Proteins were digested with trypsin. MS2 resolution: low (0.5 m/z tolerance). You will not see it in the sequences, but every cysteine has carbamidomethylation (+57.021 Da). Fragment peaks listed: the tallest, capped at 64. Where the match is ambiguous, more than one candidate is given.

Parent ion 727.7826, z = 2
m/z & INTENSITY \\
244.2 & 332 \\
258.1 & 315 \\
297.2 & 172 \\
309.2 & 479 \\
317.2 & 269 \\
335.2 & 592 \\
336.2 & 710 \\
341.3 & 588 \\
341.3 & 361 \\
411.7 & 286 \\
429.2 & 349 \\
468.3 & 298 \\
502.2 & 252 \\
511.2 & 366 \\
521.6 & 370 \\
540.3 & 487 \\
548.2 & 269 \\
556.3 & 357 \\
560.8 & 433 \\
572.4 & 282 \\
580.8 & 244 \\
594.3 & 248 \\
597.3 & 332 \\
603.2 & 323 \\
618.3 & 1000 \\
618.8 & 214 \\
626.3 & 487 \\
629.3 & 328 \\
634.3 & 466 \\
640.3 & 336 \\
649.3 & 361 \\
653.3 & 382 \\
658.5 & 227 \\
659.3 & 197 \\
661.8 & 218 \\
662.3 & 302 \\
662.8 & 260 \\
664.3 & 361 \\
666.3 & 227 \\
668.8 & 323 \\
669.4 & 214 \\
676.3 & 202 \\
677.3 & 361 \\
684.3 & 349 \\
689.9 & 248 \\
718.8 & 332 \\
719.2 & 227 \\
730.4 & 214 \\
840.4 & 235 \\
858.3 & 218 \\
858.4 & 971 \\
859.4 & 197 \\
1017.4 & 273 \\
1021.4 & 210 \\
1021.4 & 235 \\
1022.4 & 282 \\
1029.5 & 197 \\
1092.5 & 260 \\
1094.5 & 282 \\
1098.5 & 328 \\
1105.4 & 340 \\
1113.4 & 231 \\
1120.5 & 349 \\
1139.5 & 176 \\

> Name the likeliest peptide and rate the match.
* AHSCNNSSYVDSN (confidence 0.99)

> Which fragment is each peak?
317.2  y3-H2O
335.2  y3
597.3  y5
618.3  b11++
661.8  b12++
666.3  b6-H2O or y6-H2O
684.3  y6
718.8  parent-H2O++
840.4  b8-H2O
858.4  b8
859.4  b8 M+1
1021.4  b9
1092.5  a10
1120.5  b10

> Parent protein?
Non-classical export protein 2 (NCE102, Q12207), residues 95 to 107.